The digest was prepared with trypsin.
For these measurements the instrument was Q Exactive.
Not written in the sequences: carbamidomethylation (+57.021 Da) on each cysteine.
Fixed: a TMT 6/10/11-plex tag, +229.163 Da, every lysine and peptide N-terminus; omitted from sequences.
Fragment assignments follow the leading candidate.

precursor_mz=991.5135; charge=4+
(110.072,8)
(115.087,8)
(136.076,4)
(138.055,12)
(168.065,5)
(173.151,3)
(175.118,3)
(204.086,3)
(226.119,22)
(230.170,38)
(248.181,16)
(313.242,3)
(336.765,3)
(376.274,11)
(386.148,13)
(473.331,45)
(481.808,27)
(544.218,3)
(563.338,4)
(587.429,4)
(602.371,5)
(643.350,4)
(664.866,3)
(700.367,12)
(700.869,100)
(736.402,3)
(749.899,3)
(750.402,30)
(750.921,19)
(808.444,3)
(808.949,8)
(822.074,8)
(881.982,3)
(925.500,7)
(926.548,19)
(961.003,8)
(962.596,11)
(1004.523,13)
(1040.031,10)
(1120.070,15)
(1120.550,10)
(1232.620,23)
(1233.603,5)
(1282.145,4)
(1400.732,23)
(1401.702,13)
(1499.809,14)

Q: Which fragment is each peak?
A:
ion	m/z
y1	376.274
y2	473.331
y3	602.371
y6	926.548
y9^2+	750.921
y10^2+	808.444
y11^2+	881.982
y12^2+	925.500
y13^2+	961.003
y14^2+	1004.523
y15^2+	1040.031
y16^2+	1120.070
y18^2+	1232.620
y18^3+	822.074
y19^2+	1282.145
b1	587.429
b4	962.596
b4^2+	481.808
b5^2+	563.338
b6^2+	643.350
b7	1400.732
b7^2+	700.869
b8	1499.809
b8^2+	750.402
int(PQ)	226.119
int(PQC)	386.148
int(PQCAS)	544.218
imm Y	136.076
whole tag	230.170

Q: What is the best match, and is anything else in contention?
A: KLFDYCDVPQCASASFDCGKPQVEPK
Posterior probability: 99%

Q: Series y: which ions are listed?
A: y1, y2, y3, y6, y9, y10, y11, y12, y13, y14, y15, y16, y18 and y19.

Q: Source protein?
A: Plasminogen (PLG, A0ABI7ZLQ3), residues 552 to 577.

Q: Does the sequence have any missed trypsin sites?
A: It contains 1, located after K1.

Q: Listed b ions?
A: b1, b4, b5, b6, b7 and b8.